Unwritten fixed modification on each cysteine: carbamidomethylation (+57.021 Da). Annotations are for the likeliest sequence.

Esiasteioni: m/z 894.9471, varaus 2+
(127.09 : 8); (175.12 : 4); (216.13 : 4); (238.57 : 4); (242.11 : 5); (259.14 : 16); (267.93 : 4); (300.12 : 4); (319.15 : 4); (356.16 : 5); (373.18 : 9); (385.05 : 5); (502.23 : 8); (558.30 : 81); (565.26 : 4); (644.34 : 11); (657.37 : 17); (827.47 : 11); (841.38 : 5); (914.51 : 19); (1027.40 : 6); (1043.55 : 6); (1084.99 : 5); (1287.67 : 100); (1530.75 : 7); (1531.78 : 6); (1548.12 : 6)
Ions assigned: 175.12 = y1, 558.30 = y6, 657.37 = y7, 827.47 = y9, 914.51 = y10, 1043.55 = y11, 1287.67 = y13, 644.34 = y13++, 1530.75 = y15, 259.14 = b2, 373.18 = b3, 502.23 = b4, 242.11 = b2-NH3, 356.16 = b3-NH3
Proposed sequence: SK[Carbamyl]NEPFESGIVPTGGAR [moderate, 80%]; or [Carbamyl]-SKNEPFESGIVPTGGAR [very low, 10%]
Source protein: NADH-quinone oxidoreductase subunit A 2 (nuoA2, Q9I0K1) | Residues: 43-59

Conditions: Taxonomy: Pseudomonas aeruginosa BWHPSA046. Sample conditions: strain: PAO1; material: total cell lysate; extract: streptavidin enrichment of desthiobiotin-clicked proteins. The enzyme used for digestion was trypsin. The peptides were measured on Q Exactive Plus. Processing: isotope clusters collapsed and converted to charge 1; other peaks left as measured.